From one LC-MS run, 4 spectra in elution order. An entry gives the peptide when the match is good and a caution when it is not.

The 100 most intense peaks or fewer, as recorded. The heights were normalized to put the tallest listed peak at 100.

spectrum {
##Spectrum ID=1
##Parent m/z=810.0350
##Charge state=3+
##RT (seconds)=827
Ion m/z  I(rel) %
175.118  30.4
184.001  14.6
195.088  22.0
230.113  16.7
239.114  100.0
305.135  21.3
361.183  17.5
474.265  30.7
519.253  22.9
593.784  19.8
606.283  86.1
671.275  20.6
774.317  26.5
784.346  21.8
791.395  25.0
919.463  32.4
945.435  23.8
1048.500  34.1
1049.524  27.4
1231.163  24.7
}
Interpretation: HTQTSSGGQAASSHEQARSSAGER picked at isotope +1
How sure: 0.20
Other possibilities: HTQTSSGGQAASSHEQ[Deamidated]ARSSAGER (0.15); HTQ[Deamidated]TSSGGQAASSHEQARSSAGER (0.15); HTQTSSGGQ[Deamidated]AASSHEQARSSAGER (0.10); none of these (0.40)
Interpreted peaks for the leading candidate:
b2 239.114
y6 606.283
y1 175.118
y5 519.253
y3 361.183
int(TQ) 230.113

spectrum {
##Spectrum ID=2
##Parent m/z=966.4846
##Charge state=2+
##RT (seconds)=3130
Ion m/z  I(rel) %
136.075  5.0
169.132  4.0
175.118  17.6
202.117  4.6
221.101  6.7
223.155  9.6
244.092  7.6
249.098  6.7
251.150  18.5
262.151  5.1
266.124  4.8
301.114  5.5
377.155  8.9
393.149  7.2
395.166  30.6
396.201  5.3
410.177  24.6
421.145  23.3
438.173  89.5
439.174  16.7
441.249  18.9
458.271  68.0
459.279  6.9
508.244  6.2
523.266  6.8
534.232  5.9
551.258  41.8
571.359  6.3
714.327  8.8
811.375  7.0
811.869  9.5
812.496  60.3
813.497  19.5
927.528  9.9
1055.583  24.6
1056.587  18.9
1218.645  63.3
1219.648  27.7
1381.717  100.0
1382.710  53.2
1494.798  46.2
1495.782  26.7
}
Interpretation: [Carbamyl]-EQHLYYQDQLLPVSR
How sure: 0.90
Interpreted peaks:
y11 1381.717
b3 438.173
y4 458.271
y10 1218.645
y7 812.496
y11 M+1 1382.710
y12 1494.798
b4 551.258
y10 M+1 1219.648
y9 1055.583
a3 410.177
b3-NH3 421.145
y7 M+1 813.497
y4-NH3 441.249
y9 M+1 1056.587
int(HL) 251.150
y1 175.118
b3 M+1 439.174
y8 927.528
int(HL-CO) 223.155
b5 714.327
int(QD) 244.092
y4 M+1 459.279
a4 523.266
y5 571.359
b4-NH3 534.232
b2 301.114
y2 262.151
Y immonium 136.075
int(QH) 266.124

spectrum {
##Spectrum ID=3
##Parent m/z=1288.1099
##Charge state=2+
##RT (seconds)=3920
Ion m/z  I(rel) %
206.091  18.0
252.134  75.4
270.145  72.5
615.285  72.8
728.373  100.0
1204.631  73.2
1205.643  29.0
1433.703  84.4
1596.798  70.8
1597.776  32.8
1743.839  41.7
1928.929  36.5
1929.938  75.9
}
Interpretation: VDPATYGQFYGGDSYIILYNYR
How sure: 0.90
Interpreted peaks:
y5 728.373
y12 1433.703
y16 M+1 1929.938
int(PAT-H2O) 252.134
y9 1204.631
y4 615.285
int(PAT) 270.145
y13 1596.798
y14 1743.839
y16 1928.929
y9 M+1 1205.643

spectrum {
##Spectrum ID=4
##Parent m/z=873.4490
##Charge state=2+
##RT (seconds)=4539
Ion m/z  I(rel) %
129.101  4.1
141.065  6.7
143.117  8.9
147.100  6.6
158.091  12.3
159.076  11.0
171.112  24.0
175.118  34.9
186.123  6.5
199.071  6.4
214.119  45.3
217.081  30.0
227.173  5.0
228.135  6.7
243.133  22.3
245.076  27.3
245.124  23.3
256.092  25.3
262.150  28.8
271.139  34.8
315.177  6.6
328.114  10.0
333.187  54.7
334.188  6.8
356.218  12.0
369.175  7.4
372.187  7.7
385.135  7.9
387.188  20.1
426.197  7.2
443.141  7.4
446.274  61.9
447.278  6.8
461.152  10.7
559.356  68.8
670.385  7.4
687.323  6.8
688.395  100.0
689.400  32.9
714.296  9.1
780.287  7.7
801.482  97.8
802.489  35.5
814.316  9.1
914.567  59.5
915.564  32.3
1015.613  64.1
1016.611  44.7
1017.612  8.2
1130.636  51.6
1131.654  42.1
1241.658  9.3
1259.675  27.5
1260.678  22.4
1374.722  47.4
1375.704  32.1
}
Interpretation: [Carbamyl]-GLGTDEDTLIEILASR
How sure: 0.85
Other possibilities: none of these (0.15)
Interpreted peaks:
y6 688.395
y7 801.482
y5 559.356
y9 1015.613
y4 446.274
y8 914.567
y3 333.187
y10 1130.636
y12 1374.722
b2 214.119
y9 M+1 1016.611
y7 M+1 802.489
y1 175.118
b3 271.139
y6 M+1 689.400
y8 M+1 915.564
int(TD) 217.081
y2 262.150
y11 1259.675
int(DE) 245.076
int(LG) 171.112
y2-NH3 245.124
y11 M+1 1260.678
int(IE) 243.133
int(LGTD) 387.188
y1-NH3 158.091
int(LIE) 356.218
int(GT) 159.076
int(TDED) 461.152
y11-H2O 1241.658
b8-H2O 814.316
int(LG-CO) 143.117
y9 M+2 1017.612
b4 372.187
y6-H2O 670.385
y4 M+1 447.278
y3 M+1 334.188
int(GT-H2O) 141.065
y3-H2O 315.177
a2 186.123
int(TD-H2O) 199.071
int(LI) 227.173

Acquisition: Organism(s): Homo sapiens. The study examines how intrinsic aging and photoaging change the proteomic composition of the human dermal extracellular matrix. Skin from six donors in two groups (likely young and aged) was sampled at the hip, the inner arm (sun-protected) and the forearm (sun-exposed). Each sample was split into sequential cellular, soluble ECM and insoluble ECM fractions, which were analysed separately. Sample details: material: skin, hip; extract: cellular fraction (NaCl/CHAPS). The digestion used trypsin. Run on LTQ Orbitrap Velos.